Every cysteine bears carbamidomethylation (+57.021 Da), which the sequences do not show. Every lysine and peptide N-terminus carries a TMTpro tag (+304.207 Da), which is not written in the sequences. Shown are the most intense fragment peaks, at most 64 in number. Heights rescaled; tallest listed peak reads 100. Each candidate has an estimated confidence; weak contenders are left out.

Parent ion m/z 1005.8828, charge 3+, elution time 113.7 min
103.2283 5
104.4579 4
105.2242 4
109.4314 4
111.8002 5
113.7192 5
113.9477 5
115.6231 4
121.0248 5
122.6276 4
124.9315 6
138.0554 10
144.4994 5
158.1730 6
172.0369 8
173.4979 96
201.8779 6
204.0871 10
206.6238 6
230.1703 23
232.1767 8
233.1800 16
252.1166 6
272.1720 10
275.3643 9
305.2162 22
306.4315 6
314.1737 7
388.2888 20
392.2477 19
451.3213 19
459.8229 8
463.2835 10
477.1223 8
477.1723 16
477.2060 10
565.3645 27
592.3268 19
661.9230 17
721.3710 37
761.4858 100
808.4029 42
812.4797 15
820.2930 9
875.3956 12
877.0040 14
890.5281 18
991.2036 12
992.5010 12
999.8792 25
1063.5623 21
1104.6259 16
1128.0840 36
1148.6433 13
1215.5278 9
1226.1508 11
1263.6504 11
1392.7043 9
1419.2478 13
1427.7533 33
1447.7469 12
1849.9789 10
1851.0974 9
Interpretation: SAEESPSGTLEATEKEPVNK, probability 99%
Mods: only the fixed ones | Theoretical neutral mass: 3014.6230 Da | Error: +1.2 ppm | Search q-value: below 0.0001 | Observed mass: 3014.627 Da
Fragment annotation: 305.2162: cleaved tag, 314.1737: int(LEA), 392.2477: b1+, 451.3213: y1+, 463.2835: b2+, 565.3645: y2+, 592.3268: b3+, 661.9230: y6++, 721.3710: b4+, 761.4858: y4+, 808.4029: b5+, 812.4797: y9++, 877.0040: y10++, 890.5281: y5+, 999.8792: prec-H2O+++, 1063.5623: b15++, 1104.6259: y15++, 1128.0840: b16++, 1226.1508: b18++, 1263.6504: b10+

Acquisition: The sample was sourced from Mus musculus. The proteins underwent trypsin digestion. The mass spectrometer used was Orbitrap Fusion, with HCD as the fragmentation method.